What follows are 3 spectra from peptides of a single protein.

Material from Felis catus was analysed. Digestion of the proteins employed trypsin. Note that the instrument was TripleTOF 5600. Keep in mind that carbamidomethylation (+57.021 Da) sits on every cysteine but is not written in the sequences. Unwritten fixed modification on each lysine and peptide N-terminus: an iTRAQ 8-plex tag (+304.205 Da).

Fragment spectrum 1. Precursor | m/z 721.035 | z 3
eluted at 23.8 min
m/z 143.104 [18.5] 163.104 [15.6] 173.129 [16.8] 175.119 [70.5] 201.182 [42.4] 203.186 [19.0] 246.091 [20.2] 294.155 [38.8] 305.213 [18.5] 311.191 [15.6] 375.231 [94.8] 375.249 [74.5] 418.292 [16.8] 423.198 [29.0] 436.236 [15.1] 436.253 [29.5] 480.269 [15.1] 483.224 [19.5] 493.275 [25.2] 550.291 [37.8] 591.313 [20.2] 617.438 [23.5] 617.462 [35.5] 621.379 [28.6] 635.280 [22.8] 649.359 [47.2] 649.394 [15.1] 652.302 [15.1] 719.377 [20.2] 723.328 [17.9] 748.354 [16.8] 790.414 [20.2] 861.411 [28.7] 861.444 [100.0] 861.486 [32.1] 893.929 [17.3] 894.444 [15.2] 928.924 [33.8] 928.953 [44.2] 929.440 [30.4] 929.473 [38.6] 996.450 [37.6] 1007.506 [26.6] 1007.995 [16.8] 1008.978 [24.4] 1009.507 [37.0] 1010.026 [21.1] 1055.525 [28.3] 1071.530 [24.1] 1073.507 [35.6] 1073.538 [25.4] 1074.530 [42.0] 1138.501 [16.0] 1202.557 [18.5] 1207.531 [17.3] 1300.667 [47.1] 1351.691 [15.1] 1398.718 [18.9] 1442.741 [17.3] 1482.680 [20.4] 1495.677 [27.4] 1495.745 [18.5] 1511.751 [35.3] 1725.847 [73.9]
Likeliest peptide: MGGVPGREPDAAQTDSLR
Match confidence: very high
Ions assigned: 175.119 -> y1 +R, 375.231 -> y3 +SL, 591.313 -> y5 +TD, 719.377 -> y6 +Q, 790.414 -> y7 +A, 861.444 -> y8 +A, 1073.507 -> y10 +PD, 1202.557 -> y11 +E, 1725.847 -> y17, 436.253 -> b1 +M, 493.275 -> b2 +G, 550.291 -> b3 +G, 649.359 -> b4 +V, 480.269 -> b7²⁺ +PGR, 1300.667 -> b10 +EPD, 1442.741 -> b12 +AA, 893.929 -> b15²⁺ +QTD, 1055.525 -> y10-H2O, 748.354 -> y14-NH3²⁺, 928.953 -> b16-NH3²⁺, 652.302 -> internal PGREPD, 305.213 -> intact tag

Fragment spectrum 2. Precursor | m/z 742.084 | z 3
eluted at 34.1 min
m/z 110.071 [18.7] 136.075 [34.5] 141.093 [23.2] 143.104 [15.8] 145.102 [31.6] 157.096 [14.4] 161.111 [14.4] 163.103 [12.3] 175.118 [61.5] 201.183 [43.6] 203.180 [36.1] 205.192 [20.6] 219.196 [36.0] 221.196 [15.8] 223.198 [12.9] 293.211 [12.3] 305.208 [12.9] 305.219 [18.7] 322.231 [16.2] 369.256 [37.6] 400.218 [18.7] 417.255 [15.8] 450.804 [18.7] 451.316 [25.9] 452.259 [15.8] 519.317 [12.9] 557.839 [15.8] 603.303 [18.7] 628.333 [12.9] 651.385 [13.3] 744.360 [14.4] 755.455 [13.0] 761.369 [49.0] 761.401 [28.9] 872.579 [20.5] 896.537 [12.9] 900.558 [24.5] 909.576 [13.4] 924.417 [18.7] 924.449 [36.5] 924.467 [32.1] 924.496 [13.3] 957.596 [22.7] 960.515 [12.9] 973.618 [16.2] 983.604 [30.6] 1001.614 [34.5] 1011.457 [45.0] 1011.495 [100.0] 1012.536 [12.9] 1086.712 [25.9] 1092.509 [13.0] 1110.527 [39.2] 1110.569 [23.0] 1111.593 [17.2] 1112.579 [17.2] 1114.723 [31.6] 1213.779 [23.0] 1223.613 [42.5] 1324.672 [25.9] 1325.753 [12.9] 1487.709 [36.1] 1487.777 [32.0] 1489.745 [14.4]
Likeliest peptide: KYTLVSYGTGELER
Match confidence: very high
Ions assigned: 175.118 -> y1 +R, 603.303 -> y5, 761.369 -> y7 +GT, 924.449 -> y8 +Y, 1011.457 -> y9 +S, 1110.527 -> y10 +V, 1223.613 -> y11 +L, 1324.672 -> y12 +T, 1487.709 -> y13 +Y, 744.360 -> y13²⁺, 369.256 -> b1²⁺ +K, 900.558 -> b2 +Y, 1001.614 -> b3 +T, 1114.723 -> b4 +L, 1213.779 -> b5 +V, 400.218 -> y3-NH3, 1092.509 -> y10-H2O, 983.604 -> b3-H2O, 872.579 -> a2, 973.618 -> a3, 136.075 -> immonium Y, 305.208 -> intact tag

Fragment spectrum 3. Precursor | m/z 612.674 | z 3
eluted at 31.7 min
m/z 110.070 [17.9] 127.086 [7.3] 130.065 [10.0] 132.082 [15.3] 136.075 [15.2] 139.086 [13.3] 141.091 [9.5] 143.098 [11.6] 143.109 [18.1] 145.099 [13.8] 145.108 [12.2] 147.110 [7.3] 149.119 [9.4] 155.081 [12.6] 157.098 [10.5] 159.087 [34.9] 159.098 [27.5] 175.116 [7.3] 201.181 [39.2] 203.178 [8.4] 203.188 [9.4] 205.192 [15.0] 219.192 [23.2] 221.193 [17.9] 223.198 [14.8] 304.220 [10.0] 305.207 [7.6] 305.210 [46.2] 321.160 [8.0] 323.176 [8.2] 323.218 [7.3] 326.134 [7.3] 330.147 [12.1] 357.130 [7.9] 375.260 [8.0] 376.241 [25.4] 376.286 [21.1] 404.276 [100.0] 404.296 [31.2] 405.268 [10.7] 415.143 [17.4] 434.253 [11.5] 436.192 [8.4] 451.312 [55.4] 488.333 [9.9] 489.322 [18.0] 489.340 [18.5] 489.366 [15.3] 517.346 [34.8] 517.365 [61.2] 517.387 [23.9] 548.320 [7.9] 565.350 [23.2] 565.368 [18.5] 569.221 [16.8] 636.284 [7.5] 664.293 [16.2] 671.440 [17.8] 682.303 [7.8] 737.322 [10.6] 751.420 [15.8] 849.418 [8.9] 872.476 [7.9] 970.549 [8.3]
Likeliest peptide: VLPGPSDDWNK
Match confidence: very high
Ions assigned: 451.312 -> y1 +K, 565.368 -> y2 +N, 404.276 -> b1 +V, 517.365 -> b2 +L, 671.440 -> b4 +PG, 970.549 -> b7 +PSD, 376.286 -> a1, 489.366 -> a2, 415.143 -> internal PSDD, 569.221 -> internal PGPSDD, 305.210 -> intact tag

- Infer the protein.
  PDZ domain-containing protein (SYNPO2, A0ABI7XM53).

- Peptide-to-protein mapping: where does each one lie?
  KYTLVSYGTGELER (406-419), MGGVPGREPDAAQTDSLR (514-531), VLPGPSDDWNK (1169-1179).

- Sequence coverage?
  4% coverage, from 43 of 1210 residues.